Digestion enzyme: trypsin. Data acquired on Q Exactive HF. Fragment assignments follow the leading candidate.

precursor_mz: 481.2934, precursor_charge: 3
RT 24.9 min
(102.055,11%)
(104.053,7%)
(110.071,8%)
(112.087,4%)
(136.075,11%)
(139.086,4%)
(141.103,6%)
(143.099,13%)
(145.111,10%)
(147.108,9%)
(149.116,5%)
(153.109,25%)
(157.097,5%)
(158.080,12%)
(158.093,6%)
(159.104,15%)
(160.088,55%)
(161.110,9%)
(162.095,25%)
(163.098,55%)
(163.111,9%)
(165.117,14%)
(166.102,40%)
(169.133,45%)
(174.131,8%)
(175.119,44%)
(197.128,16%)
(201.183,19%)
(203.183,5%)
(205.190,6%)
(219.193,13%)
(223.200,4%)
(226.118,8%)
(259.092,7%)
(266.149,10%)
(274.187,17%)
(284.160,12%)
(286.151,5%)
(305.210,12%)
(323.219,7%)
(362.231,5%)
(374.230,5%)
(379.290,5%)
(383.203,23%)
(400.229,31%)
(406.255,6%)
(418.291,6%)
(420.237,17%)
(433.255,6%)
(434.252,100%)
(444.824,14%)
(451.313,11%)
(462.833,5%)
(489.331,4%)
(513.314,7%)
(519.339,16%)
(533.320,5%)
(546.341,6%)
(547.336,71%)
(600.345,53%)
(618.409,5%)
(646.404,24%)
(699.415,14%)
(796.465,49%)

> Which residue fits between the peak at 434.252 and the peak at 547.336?
That is a gap of 113.084, so it matches leucine or isoleucine (L/I) (residue mass 113.084).

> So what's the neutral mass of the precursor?
1440.858 Da, obtained as 3 × (m/z − 1.00728).

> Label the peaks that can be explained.
102.055 (E immonium), 112.087 (R-NH3 immonium), 158.093 (y_1-NH3), 169.133 (int(VP-CO)), 175.119 (y_1), 197.128 (int(VP)), 226.118 (int(PQ)), 266.149 (int(PVS-H2O)), 284.160 (int(PVS)), 286.151 (y_2-NH3), 305.210 (whole tag), 383.203 (y_3-NH3), 400.229 (y_3), 406.255 (a_1), 434.252 (b_1), 513.314 (y_4), 519.339 (a_2), 547.336 (b_2), 600.345 (y_5), 618.409 (a_3), 646.404 (b_3), 699.415 (y_6), 796.465 (y_7)

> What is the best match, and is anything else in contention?
[iTRAQ8plex]-EIVPVSIPQR
How sure: 0.99

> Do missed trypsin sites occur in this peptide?
No.

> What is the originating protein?
Acetyl-CoA acetyltransferase 1 (A0A3Q1GBJ5), residues 228 to 237; it is shared, with other genes numbering 1.